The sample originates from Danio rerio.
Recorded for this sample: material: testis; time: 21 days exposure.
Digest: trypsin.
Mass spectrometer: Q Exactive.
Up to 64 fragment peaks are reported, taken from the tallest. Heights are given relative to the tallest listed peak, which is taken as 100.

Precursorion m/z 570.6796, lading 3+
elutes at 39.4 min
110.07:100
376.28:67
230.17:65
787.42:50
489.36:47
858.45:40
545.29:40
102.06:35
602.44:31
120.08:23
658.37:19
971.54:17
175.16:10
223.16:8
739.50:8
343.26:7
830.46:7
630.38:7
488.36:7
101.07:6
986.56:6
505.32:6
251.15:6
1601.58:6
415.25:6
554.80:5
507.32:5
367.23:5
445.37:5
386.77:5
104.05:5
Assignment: [TMT6plex]-GSGNLEAIHLIK[TMT6plex] 99%
Modified residues: a TMT 6/10/11-plex tag on the N-terminus and a TMT 6/10/11-plex tag on K12 | Chemical formula: C71[13C]8H134N18[15N]2O21 | Theoretical neutral mass: 1709.0241 Da | Backbone bonds with an ion: 8 of 11 | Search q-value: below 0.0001 | From protein: T-complex protein 1 subunit beta (cct2, Q6PBW6) | Protein's organism: Danio rerio | Neutral mass: 1709.017 Da | Stretches of unproven order: G1-N4
Identified fragments: 102.06 [Imm-E] | 110.07 [Imm-H] | 223.16 [internal-IH-CO] | 230.17 [tag ion] | 251.15 [internal-IH] | 376.28 [y1] | 489.36 [y2] | 545.29 [b4] | 554.80 [b9^2] | 602.44 [y3] | 630.38 [a5] | 658.37 [b5] | 739.50 [y4] | 787.42 [b6] | 830.46 [a7] | 858.45 [b7] | 971.54 [b8]